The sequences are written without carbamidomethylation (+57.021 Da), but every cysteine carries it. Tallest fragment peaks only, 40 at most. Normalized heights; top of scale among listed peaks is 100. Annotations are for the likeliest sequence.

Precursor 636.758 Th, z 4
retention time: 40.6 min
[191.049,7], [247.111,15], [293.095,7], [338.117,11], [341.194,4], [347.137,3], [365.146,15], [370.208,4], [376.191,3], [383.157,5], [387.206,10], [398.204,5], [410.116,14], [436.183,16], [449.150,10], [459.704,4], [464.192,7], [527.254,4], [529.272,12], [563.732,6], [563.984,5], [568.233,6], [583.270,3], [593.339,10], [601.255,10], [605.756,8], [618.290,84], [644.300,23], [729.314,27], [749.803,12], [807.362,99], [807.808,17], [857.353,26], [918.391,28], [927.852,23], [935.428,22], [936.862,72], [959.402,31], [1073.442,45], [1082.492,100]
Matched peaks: b17^2 at 936.862, y9 at 1073.442, y8 at 959.402, y6 at 729.314, y14^2 at 857.353, b17-H2O^2 at 927.852, y13^2 at 807.808, y4 at 601.255, y10^2 at 605.756, y3 at 464.192, internal PGSGV at 398.204
Leading candidate: CLPGSGVCVDCQ(+0.98)HNTEGAHCER - 0.40; or CLPGSGVCVDCQHNTEGAHCER picked at isotope +1 - 0.05
The extra dalton could be deamidation or an isotope peak.
Observed mass: 2543.003 Da

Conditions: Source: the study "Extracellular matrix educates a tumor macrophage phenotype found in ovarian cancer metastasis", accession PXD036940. The origin of the sample is Homo sapiens. The sample: clinical group: ovarian cancer metastasis; extract: ECM enrichment, urea solubilization, trypsin digest. Proteolysis: trypsin. MS used: Q Exactive.